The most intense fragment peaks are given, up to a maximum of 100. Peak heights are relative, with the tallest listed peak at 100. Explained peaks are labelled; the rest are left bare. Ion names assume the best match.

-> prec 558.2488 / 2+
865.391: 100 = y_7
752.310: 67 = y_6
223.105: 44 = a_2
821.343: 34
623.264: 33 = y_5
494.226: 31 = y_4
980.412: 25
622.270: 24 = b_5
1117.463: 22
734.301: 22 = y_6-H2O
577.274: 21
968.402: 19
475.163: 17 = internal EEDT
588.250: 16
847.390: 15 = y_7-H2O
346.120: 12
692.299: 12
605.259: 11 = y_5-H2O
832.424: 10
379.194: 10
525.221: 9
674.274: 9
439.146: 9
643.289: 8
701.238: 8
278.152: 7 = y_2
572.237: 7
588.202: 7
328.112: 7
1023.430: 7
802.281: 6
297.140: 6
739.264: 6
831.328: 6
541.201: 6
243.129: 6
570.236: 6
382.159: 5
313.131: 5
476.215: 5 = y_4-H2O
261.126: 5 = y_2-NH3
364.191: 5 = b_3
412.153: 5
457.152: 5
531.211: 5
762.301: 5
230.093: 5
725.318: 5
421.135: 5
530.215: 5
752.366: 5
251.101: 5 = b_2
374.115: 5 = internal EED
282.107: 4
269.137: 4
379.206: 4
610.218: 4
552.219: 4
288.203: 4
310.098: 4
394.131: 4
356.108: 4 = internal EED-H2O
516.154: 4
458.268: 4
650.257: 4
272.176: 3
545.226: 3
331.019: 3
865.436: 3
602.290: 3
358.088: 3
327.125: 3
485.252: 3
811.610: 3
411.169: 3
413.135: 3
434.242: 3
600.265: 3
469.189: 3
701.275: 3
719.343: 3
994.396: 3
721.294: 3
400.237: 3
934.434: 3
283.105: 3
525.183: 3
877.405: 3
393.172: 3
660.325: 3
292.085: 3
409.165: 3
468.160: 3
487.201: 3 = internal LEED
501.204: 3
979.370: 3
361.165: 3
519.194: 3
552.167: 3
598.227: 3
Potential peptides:
1) SYLEEDTMK: 99%
Matched intensity: 45%
Cleavages seen: 5 of 8
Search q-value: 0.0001
Neutral mass: 1114.483 Da
Order not shown by the fragments: S1-Y2, D6-T7, M8-K9

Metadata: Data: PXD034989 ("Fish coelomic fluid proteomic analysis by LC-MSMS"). Proteolysis was carried out with trypsin. Spectrometer: timsTOF Pro.